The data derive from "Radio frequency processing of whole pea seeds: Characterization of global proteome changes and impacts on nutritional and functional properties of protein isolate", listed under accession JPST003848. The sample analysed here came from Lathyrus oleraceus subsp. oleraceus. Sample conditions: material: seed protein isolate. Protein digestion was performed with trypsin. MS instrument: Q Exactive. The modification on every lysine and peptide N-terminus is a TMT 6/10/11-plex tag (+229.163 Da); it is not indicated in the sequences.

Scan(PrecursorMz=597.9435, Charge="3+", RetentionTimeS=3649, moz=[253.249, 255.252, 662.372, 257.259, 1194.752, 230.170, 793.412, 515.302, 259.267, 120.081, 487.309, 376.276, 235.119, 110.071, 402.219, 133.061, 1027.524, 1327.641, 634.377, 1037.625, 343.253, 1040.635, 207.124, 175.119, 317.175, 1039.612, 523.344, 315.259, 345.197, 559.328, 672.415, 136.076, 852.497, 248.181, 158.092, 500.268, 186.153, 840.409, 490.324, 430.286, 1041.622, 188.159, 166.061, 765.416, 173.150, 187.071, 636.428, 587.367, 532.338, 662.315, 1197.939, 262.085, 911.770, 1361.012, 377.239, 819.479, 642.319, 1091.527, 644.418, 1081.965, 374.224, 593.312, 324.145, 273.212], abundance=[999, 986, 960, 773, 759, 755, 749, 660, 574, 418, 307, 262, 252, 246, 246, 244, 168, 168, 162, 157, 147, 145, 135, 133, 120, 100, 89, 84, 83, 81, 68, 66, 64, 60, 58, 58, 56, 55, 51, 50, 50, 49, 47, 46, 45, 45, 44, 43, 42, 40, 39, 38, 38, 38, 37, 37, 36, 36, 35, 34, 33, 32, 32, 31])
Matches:
- DGIFMPHWNM(+15.99)NAN [firm]
Molecular formula: C76[13C]4H115N20[15N]O22S2
Calculated monoisotopic mass: 1790.8072 Da
Mass error: +0.8 ppm
Matched intensity: 42%
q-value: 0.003
Termini: one end was not made by the enzyme
Fragment annotation:
662.372 b4
230.170 tag ion
793.412 b5
515.302 b3
120.081 immonium F
487.309 a3
110.071 immonium H
402.219 b2
133.061 y1
1027.524 b7
1327.641 b9
634.377 a4
345.197 b1
765.416 a5
187.071 y2-NH3
374.224 a2